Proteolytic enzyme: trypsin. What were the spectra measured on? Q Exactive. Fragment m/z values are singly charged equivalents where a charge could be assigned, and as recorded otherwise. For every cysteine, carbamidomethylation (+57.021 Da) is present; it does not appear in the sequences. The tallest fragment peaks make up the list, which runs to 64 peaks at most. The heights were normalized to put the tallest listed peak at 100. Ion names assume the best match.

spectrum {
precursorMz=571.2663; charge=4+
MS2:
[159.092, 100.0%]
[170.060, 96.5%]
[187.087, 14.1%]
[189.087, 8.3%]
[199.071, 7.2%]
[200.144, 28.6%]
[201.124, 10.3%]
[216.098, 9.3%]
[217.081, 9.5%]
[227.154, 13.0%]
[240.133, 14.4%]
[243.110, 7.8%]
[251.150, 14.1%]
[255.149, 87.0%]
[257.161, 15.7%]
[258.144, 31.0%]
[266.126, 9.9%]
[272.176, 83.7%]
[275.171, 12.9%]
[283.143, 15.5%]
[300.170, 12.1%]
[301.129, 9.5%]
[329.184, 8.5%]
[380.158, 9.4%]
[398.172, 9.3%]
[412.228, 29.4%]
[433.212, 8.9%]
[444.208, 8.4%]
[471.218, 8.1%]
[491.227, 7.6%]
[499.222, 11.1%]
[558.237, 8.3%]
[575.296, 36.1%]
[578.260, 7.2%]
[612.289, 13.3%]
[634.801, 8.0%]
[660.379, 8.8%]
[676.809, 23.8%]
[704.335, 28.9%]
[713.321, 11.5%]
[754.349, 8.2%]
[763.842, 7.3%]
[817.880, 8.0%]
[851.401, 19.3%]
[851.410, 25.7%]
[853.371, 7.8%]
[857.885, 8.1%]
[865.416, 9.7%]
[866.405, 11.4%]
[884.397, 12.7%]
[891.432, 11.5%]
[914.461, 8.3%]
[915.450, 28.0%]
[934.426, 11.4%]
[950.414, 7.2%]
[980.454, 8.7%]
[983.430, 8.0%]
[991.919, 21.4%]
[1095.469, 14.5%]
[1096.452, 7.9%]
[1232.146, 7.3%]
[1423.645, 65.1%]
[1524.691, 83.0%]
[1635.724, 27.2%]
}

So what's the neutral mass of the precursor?
Neutral mass = 4 × (m/z − 1.00728) = 2281.036 Da.

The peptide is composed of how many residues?
The peptide has 18 residues.

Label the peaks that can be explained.
y2 275.171, y3 412.228, y4 575.296, y5 704.335, y6 851.401, y7 980.454, y8 1095.469, y9++ 612.289, y10++ 676.809, y11 1423.645, y12 1524.691, y15++ 934.426, b2 300.170, y2-H2O 257.161, y2-NH3 258.144, y13-NH3 1635.724, y13-H2O++ 817.880, y16-NH3++ 983.430, a2 272.176, int(DT-CO) 189.087, int(DT-H2O) 199.071, int(TN) 216.098, int(DT) 217.081, int(NQ) 243.110, int(HQ) 266.126, int(YH) 301.129, int(AEK) 329.184, int(LDTN) 444.208, imm W 159.092

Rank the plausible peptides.
WLDTNQTAEKDEFEYHQK (prob. 99%)